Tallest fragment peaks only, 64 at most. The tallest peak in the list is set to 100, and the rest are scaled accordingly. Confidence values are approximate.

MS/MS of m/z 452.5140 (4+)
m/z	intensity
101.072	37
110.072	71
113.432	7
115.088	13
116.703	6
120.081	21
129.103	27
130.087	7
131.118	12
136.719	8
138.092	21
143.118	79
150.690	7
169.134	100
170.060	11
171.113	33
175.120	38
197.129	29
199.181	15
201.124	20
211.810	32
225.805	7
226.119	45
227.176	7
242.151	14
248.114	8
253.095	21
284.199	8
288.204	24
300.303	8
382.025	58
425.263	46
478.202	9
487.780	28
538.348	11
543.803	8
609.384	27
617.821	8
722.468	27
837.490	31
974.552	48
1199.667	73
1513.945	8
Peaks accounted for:
101.072	immonium Q
110.072	immonium H
143.118	a2
169.134	int(PV-CO)
171.113	b2
175.120	y1
197.129	int(PV)
226.119	int(QP)
242.151	int(IQ)
253.095	int(HD)
284.199	b3
288.204	y2
425.263	y3
478.202	int(PQHD)
487.780	y8^2
538.348	y4
609.384	y5
722.468	y6
837.490	y7
974.552	y8
1199.667	y10
Shortlist:
- LGIQPVPQHDIAIHLR	99%
Calculated mass: 1806.0264 Da; Share of listed intensity explained: 71%; Source protein: Phenolic acid decarboxylase (bsdC, P94405); Precursor neutral mass: 1806.027 Da; Order not shown by the fragments: L1-G2, Q4-V6, P7-Q8

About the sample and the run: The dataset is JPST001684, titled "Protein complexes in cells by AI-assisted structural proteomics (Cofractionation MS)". Sample organism: Bacillus subtilis subsp. subtilis str. 168. The sample: strain: 168. The digesting enzyme was trypsin. The instrument used was Q Exactive.